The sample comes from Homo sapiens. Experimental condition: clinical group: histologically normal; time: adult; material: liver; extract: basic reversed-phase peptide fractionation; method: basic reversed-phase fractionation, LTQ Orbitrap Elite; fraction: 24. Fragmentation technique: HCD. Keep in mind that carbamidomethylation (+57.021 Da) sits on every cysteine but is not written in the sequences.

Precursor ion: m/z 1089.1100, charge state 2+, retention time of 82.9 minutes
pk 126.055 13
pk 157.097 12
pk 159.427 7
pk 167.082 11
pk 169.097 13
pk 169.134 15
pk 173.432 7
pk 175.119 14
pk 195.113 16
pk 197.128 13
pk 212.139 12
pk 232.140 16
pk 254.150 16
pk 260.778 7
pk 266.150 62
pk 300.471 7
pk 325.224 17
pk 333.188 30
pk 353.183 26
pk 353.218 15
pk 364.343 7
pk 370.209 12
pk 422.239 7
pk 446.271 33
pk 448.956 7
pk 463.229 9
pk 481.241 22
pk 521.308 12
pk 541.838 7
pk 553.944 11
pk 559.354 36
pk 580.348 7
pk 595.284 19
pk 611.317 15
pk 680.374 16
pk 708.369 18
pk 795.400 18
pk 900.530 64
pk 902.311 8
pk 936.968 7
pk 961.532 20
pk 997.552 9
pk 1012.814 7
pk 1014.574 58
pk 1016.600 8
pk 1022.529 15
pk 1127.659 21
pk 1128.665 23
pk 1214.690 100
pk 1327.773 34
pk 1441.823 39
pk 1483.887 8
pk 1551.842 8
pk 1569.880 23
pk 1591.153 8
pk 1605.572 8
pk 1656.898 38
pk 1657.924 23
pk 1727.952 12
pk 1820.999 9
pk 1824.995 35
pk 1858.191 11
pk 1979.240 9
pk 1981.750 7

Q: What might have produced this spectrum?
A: VGVPPASQNLSINPMLLLTGR
Est. probability: 99%
Alternative assignments: none

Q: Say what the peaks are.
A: 157.097 [b2]; 169.097 [internal PA]; 169.134 [internal VP-CO]; 175.119 [y1]; 195.113 [internal PP]; 197.128 [internal VP]; 232.140 [y2]; 254.150 [internal GVP]; 266.150 [internal PPA]; 325.224 [a4]; 333.188 [y3]; 353.183 [internal PPAS]; 353.218 [b4]; 446.271 [y4]; 481.241 [internal PPASQ]; 521.308 [b6]; 559.354 [y5]; 595.284 [internal PPASQN]; 611.317 [internal PASQNL]; 900.530 [y8]; 961.532 [y18^2]; 997.552 [y9-NH3]; 1014.574 [y9]; 1127.659 [y10]; 1128.665 [y10 M+1]; 1214.690 [y11]; 1327.773 [y12]; 1441.823 [y13]; 1569.880 [y14]; 1656.898 [y15]; 1727.952 [y16]; 1824.995 [y17]

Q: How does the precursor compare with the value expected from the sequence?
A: With a calculated m/z of 1089.1092, the error comes to +0.8 ppm.

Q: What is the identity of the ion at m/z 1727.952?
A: That peak, m/z 1727.952, is y16: the last 16 residues (ASQNLSINPMLLLTGR), charge 1+.

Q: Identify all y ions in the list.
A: y1, y2, y3, y4, y5, y8, y9, y10, y11, y12, y13, y14, y15, y16, y17 and y18.

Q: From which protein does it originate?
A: All-trans-retinol dehydrogenase [NAD(+)] ADH1B (ADH1B, P00325), residues 293 to 313.